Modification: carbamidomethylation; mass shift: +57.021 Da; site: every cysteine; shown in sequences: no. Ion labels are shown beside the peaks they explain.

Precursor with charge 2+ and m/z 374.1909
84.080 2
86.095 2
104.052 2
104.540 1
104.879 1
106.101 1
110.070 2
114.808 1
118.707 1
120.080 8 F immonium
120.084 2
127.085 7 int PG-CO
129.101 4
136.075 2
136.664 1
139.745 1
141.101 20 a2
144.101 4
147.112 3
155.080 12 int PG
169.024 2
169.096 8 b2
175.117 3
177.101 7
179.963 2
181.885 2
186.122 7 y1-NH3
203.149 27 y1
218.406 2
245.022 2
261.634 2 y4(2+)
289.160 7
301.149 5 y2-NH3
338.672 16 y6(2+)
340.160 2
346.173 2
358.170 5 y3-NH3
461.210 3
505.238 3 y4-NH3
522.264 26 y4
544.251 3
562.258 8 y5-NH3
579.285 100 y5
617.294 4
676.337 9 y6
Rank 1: APGFGDR(me2)
Match probability: 90%
Competing matches: nothing close
Modified residues: dimethylation on R7 | Calculated monoisotopic mass: 746.3711 Da | Matched intensity: 78% | Bond coverage: 4 of 6 | Protein: Chaperonin GroEL (groEL, A5FIV1) | Taxon: Flavobacterium johnsoniae

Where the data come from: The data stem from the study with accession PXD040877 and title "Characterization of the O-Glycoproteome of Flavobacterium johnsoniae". Source species: Flavobacterium johnsoniae UW101. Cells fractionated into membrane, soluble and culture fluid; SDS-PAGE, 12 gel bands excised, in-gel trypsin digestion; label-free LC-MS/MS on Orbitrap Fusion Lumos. Recorded for this sample: strain: UW101; material: soluble fraction; extract: SDS-PAGE gel bands, trypsin digest. Digestion protease: trypsin. MS instrument: Orbitrap Fusion Lumos.